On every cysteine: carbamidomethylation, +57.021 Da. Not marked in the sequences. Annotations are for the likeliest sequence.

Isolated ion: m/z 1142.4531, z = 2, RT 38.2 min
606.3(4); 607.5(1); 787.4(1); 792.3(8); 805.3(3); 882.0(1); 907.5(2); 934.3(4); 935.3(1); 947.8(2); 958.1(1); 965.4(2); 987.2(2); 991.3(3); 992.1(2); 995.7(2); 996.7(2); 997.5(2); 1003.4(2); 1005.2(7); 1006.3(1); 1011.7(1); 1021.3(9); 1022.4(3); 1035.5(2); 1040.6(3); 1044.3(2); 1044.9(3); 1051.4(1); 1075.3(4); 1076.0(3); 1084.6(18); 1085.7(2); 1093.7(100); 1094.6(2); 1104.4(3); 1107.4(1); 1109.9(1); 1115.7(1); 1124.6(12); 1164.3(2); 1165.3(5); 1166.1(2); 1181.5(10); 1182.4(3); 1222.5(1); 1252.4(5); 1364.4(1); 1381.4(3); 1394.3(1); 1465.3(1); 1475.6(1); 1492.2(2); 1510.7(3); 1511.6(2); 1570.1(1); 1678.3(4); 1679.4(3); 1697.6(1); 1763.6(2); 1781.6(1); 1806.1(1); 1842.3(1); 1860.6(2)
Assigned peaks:
m/z 606.3: y6
m/z 792.3: y8
m/z 805.3: b8-H3PO4
m/z 934.3: b9-H3PO4
m/z 935.3: b9-H3PO4 isotope
m/z 991.3: y20-H3PO4++
m/z 996.7: y19++
m/z 1005.2: b10-H3PO4
m/z 1006.3: b10-H3PO4 isotope
m/z 1021.3: y11
m/z 1022.4: y11 isotope
m/z 1040.6: y20++
m/z 1075.3: a10
m/z 1093.7: precursor-H3PO4++
m/z 1164.3: y12-NH3
m/z 1165.3: b11-H3PO4
m/z 1166.1: b11-H3PO4 isotope
m/z 1181.5: y12
m/z 1182.4: y12 isotope
m/z 1252.4: y13
m/z 1381.4: y14
m/z 1394.3: b14-H3PO4
m/z 1492.2: b14
m/z 1510.7: y15
m/z 1511.6: y15 isotope
m/z 1678.3: b16
m/z 1679.4: b16 isotope
Proposed peptides: {"GFSS[+79.9663]VSEEEACGGDADSLSTAK": "60%", "GFSSVS[+79.9663]EEEACGGDADSLSTAK": "35%", "GFS[+79.9663]SVSEEEACGGDADSLSTAK": "5%"}
Too few site-determining ions to place the modification firmly.
Source protein: Tudor domain-containing protein 6 (Tdrd6, P61407)
Protein positions: 2110-2131
Species: Mus musculus

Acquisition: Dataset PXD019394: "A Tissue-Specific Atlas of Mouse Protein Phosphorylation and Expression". The sample was taken from Mus musculus. Conditions of this sample: run type: fraction series; material: testis; extract: phosphopeptides, SCX-IMAC enrichment; fraction: 3. Protease used: trypsin. Setup: LTQ Orbitrap, CID. Expect fragment mass errors of up to 0.5 m/z.